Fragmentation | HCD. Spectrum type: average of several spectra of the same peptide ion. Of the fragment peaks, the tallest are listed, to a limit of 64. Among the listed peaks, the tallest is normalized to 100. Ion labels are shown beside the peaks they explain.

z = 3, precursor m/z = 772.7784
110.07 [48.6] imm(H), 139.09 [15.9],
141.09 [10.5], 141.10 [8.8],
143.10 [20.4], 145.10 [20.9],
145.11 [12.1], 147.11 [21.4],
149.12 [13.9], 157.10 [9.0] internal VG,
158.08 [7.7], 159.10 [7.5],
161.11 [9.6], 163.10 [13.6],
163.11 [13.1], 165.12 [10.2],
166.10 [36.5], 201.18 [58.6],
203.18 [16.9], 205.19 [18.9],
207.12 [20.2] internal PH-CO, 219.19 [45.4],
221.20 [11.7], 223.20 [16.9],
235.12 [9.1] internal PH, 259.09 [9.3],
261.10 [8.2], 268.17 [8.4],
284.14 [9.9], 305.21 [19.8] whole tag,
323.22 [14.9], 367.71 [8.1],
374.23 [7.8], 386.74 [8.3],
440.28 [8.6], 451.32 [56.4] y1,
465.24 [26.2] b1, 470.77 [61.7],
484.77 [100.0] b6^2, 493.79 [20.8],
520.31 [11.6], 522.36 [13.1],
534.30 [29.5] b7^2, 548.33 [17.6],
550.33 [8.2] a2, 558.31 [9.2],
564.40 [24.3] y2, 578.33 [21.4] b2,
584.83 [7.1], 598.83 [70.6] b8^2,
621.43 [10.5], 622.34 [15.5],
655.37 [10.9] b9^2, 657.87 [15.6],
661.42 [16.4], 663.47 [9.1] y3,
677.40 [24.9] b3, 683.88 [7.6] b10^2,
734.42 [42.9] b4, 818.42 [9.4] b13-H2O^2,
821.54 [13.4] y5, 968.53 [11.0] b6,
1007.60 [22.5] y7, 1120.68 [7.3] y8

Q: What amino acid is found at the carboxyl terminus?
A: Lysine [K].

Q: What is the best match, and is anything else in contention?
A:
1) [iTRAQ8plex]-C[Carbamidomethyl]IVGPHVEIGEGTVLK[iTRAQ8plex] (0.99)

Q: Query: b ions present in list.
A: b1, b2, b3, b4, b6, b7, b8, b9 and b10.